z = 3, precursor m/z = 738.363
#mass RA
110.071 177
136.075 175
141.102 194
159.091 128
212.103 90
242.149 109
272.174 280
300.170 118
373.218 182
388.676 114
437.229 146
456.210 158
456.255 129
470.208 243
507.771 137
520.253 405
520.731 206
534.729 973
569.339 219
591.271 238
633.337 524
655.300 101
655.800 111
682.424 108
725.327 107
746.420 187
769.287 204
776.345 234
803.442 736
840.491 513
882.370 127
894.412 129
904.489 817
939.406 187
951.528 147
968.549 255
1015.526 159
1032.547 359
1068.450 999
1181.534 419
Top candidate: LWHSHDYEIQTGLLM[Oxidation]TPR [firm]
Formula: C99H149N27O29S
Monoisotopic mass: 2212.0735 Da
Bond coverage: 13 of 17
Order not fixed by the main ion series: L1-W2, S4-D6, P17-R18
Peak identities: 272.17 -> y2 +PR, 373.22 -> y3 +T, 520.25 -> y4 +M[Oxidation], 633.34 -> y5 +L, 746.42 -> y6 +L, 803.44 -> y7 +G, 904.49 -> y8 +T, 1032.55 -> y9 +Q, 300.17 -> b2 +LW, 437.23 -> b3 +H, 776.35 -> b6 +SHD, 388.68 -> b6++, 939.41 -> b7 +Y, 470.21 -> b7++, 1068.45 -> b8 +E, 534.73 -> b8++, 1181.53 -> b9 +I, 591.27 -> b9++, 655.30 -> b10++ +Q, 456.26 -> y4-CH4SO, 569.34 -> y5-CH4SO, 682.42 -> y6-CH4SO, 840.49 -> y8-CH4SO, 968.55 -> y9-CH4SO, 1015.53 -> y9-NH3, 507.77 -> y9-H2O++, 725.33 -> b12-H2O++, 242.15 -> internal-IQ, 110.07 -> imm(H), 136.08 -> imm(Y), 159.09 -> imm(W), 655.80 -> b10++ M+1

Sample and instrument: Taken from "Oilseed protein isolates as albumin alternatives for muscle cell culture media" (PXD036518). The sample: organism: Brassica napus; material: rapeseed protein isolate; extract: alkaline extraction, acid precipitation, soluble at pH 7.2, ultrafiltration 3 kDa. The proteins had been digested by trypsin. How were the spectra acquired? On Orbitrap Exploris 480, using HCD.